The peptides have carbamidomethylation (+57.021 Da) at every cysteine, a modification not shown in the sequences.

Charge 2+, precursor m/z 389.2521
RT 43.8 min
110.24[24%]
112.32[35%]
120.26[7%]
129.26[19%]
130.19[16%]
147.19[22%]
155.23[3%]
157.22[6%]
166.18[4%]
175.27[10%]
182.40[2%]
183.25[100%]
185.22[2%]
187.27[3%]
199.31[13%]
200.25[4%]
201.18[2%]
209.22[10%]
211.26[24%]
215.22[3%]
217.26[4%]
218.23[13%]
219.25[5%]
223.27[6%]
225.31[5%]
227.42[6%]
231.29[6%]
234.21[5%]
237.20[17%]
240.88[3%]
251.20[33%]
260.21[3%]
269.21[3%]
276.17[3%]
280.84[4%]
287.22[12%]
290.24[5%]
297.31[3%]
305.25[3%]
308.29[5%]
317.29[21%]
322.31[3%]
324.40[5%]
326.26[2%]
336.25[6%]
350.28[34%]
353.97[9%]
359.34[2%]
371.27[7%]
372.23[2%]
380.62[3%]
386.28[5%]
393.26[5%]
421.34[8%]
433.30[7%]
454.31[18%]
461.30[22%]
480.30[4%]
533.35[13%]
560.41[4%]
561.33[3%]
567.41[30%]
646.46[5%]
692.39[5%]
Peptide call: (+26.02)-ALLHVAK, 85%
Calculated mass: 776.4909 Da
Precursor mass error: -1.6 ppm
Intensity explained: 44%
Residues whose order the peaks leave open: A1-L2
What each peak is:
ion	m/z
a2+	183.25
y5+	567.41
imm H	110.24
b2+	211.26
y1+	147.19
b4+	461.30
y3+	317.29
y1-H2O+	129.26
y4+	454.31
y2+	218.23
b3+	324.40
b5+	560.41

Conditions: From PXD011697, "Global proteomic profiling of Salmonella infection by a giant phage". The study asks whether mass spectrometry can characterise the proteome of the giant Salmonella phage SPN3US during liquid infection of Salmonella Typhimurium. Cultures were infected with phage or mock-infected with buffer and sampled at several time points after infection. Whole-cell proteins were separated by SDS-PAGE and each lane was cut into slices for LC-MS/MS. The sample: organism: Salmonella enterica serovar Typhimurium; material: cells; medium: M9CA medium with glucose. Enzyme used for proteolysis: trypsin. The spectra were recorded on Orbitrap Fusion Lumos. Fragment tolerance: 0.5 m/z.